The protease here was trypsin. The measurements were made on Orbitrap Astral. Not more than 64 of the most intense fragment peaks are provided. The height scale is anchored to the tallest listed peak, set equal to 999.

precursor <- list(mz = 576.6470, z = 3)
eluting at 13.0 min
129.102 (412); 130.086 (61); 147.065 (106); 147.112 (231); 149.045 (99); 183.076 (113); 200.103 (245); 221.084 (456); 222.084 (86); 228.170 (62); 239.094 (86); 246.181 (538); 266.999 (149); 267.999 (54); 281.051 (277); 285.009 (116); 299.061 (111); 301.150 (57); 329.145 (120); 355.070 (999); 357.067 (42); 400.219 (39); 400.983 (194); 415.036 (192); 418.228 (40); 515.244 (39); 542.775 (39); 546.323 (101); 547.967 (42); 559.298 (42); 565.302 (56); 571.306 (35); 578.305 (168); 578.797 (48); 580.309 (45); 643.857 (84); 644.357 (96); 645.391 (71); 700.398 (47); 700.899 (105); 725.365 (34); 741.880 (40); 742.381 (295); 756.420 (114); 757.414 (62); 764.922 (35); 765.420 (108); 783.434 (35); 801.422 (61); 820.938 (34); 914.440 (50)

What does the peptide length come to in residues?
16 amino acid residues.

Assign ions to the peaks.
  147.112 y1
  246.181 y2
  418.228 y4
  546.323 y5
  645.391 y6
  643.857 y12++
  700.398 y13++
  764.922 y14++
  200.103 b2
  329.145 b3
  741.880 b14++
  129.102 y1-H2O
  130.086 y1-NH3
  228.170 y2-H2O
  400.219 y4-H2O
  756.420 y7-NH3
  183.076 b2-NH3
  301.150 a3
  644.357 y12++ isotope

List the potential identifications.
AQEIKGEAQQVKGDVK
Chance of being right: 0.85
Runners-up: none found